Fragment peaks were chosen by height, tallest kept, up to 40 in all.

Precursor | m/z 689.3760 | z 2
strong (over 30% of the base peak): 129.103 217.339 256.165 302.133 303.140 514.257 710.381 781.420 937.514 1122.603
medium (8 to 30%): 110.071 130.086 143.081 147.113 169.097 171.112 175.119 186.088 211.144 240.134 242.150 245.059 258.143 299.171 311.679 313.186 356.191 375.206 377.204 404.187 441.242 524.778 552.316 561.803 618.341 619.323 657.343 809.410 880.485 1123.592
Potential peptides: {"AALGQGVAPVHTQ(+0.98)K": "98%"}
Modified residues: deamidation on Q13
Chemical formula: C60H100N18O19
Calculated mass: 1376.7412 Da
Explained intensity: 72%
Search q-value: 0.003
Source protein: Treacle protein (Tcof1, O08784)
Protein positions: 636-649
Species: Mus musculus
Order taken from the database: P9-V10, T12-Q13
Labelled peaks:
immonium H: 110.071
y1-18: 129.103
y1-17: 130.086
b2: 143.081
y1: 147.113
AP internal: 169.097
LG internal: 171.112
GQ internal: 186.088
ALG internal: 242.150
b3: 256.165
y2-18: 258.143
LGQ internal: 299.171
b4: 313.186
LGQG internal: 356.191
y3: 377.204
b5: 441.242
y4: 514.257
y10-17^2+: 524.778
y11^2+: 561.803
y12^2+: 618.341
y6: 710.381
y7: 781.420
y8: 880.485
y9: 937.514
y11: 1122.603

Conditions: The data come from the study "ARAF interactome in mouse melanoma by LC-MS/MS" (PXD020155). The sample analysed here came from Mus musculus. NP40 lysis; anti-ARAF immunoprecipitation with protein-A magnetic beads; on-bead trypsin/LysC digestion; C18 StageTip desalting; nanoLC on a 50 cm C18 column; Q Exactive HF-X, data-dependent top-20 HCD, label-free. Experimental condition: strain: NRAS-mutated mouse melanoma cells; material: cultured melanoma cells; medium: HAM F-12 with 10% fetal bovine serum; extract: anti-ARAF immunoprecipitation, on-bead tryptic digest. Peptides were produced with trypsin as the protease. The instrument was Q Exactive HF-X, and the fragmentation method was HCD.